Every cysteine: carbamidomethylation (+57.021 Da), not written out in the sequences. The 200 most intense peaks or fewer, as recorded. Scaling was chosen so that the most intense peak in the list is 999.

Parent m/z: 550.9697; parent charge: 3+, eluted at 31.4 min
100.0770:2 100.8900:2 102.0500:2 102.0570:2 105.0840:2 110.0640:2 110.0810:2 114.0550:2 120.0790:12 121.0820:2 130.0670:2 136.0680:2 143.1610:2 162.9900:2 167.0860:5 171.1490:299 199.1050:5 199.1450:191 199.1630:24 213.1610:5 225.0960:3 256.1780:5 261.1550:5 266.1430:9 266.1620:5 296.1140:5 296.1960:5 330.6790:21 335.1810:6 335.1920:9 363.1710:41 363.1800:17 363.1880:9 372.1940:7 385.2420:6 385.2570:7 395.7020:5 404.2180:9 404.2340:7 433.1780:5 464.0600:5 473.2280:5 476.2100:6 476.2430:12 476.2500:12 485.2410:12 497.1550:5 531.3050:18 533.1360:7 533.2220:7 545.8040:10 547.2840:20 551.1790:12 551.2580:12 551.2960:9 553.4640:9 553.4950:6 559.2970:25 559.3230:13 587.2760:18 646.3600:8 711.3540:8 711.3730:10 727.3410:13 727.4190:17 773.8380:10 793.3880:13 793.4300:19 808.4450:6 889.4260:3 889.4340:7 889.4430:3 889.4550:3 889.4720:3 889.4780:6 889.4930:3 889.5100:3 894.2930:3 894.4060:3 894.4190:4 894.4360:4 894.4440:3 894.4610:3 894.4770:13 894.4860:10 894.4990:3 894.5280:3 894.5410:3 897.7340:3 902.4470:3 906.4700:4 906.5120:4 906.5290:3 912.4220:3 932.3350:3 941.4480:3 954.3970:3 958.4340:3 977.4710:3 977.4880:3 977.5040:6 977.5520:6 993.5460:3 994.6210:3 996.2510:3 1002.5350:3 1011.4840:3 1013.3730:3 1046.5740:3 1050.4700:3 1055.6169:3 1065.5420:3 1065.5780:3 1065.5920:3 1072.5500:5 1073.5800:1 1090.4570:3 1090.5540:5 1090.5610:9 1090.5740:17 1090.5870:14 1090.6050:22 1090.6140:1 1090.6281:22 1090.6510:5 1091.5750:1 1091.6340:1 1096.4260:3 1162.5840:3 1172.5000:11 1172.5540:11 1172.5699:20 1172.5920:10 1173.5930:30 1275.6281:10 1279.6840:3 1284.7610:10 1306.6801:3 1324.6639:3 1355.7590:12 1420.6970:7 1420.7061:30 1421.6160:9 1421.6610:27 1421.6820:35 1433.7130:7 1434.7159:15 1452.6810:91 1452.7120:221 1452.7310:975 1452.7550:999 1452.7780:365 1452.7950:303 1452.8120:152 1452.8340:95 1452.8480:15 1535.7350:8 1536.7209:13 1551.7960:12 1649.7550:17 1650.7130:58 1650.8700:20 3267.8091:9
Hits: {"VVPAGHPVTFVASQNK": "more likely than not, 65%"}
Observed mass: 1649.887 Da
Fragment matches: 261.1550 y_2, 476.2430 y_4, 547.2840 y_5, 646.3600 y_6, 793.4300 y_7, 894.4770 y_8, 993.5460 y_9, 1090.5870 y_10, 545.8040 y_10++, 1452.7550 y_14, 199.1450 b_2, 296.1960 b_3, 372.1940 y_3-NH3, 1073.5800 y_10-NH3, 171.1490 a_2, 363.1800 int PAGH, 559.2970 int PAGHPV, 120.0790 immonium F, 121.0820 immonium F M+1

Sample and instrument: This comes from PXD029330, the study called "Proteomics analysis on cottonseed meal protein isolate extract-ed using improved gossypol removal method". In terms of species, the sample is from Gossypium hirsutum. Conditions of this sample: material: cottonseed meal protein isolate; treatment: gossypol removal (phosphoric acid in ethanol). The peptides come from proteins digested with trypsin. The instrument used was TripleTOF 6600.